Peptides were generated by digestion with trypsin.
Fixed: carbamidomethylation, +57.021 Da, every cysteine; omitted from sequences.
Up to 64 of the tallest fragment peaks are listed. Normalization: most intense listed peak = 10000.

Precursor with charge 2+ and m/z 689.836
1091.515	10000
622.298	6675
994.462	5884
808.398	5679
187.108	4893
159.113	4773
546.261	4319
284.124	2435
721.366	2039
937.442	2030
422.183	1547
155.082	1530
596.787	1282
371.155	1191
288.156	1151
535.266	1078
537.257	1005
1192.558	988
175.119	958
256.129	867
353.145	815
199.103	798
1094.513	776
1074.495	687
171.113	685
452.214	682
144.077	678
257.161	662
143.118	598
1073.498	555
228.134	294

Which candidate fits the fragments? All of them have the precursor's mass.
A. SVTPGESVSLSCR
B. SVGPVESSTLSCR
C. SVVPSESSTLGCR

Answer A: SVTPGESVSLSCR. A count of matched b and y ions gives 14 for A, 6 for B and 4 for C.

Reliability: firm, 99%
Assigned peaks:
m/z 155.082: internal PG
m/z 159.113: a(2)
m/z 175.119: y(1)
m/z 187.108: b(2)
m/z 256.129: internal TPG
m/z 284.124: internal PGE
m/z 288.156: b(3)
m/z 371.155: internal PGES
m/z 422.183: y(3)
m/z 535.266: y(4)
m/z 537.257: y(10)-H2O^2
m/z 546.261: y(10)^2
m/z 596.787: y(11)^2
m/z 622.298: y(5)
m/z 721.366: y(6)
m/z 808.398: y(7)
m/z 937.442: y(8)
m/z 994.462: y(9)
m/z 1073.498: y(10)-H2O
m/z 1074.495: y(10)-NH3
m/z 1091.515: y(10)
m/z 1192.558: y(11)